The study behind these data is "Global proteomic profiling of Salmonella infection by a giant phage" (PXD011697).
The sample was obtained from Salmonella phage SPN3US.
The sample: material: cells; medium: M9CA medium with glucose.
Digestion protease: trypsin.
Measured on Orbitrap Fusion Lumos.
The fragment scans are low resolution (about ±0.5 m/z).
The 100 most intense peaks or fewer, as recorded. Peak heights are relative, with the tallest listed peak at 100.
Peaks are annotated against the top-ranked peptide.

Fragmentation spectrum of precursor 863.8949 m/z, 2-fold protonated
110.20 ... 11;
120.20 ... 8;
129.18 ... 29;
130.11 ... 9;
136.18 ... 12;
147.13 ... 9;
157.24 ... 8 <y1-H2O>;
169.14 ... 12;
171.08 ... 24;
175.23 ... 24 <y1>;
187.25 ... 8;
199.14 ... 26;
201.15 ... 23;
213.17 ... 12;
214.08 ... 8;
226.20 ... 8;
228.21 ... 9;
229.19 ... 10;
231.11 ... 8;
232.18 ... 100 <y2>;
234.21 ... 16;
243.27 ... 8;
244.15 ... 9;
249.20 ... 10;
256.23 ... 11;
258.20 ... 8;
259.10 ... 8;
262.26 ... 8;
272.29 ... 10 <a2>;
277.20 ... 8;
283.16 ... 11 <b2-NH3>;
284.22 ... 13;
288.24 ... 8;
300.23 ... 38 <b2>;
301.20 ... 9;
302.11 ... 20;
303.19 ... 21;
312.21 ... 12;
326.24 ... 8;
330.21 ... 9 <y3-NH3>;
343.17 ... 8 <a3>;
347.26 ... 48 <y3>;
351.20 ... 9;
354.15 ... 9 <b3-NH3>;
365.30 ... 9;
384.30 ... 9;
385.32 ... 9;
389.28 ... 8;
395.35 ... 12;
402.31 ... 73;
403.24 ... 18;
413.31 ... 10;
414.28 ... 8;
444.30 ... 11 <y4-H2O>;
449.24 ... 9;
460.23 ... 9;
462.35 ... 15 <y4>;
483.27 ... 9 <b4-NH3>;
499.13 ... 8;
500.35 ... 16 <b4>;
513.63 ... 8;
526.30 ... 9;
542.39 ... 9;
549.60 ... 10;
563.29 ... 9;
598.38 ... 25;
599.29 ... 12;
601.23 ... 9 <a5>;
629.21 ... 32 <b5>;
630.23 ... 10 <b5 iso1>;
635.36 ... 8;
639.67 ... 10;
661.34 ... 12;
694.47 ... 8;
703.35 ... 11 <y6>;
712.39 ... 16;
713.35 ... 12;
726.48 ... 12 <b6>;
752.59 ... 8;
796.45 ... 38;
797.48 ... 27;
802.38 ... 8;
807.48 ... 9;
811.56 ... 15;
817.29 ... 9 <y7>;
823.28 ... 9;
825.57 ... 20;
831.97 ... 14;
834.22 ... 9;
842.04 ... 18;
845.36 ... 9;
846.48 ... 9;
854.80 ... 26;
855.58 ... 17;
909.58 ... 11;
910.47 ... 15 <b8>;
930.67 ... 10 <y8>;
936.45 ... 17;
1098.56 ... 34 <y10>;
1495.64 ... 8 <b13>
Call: C[Pyro-carbamidomethyl]RAEEPALNQLDDGR (75%)
Observed mass: 1725.775 Da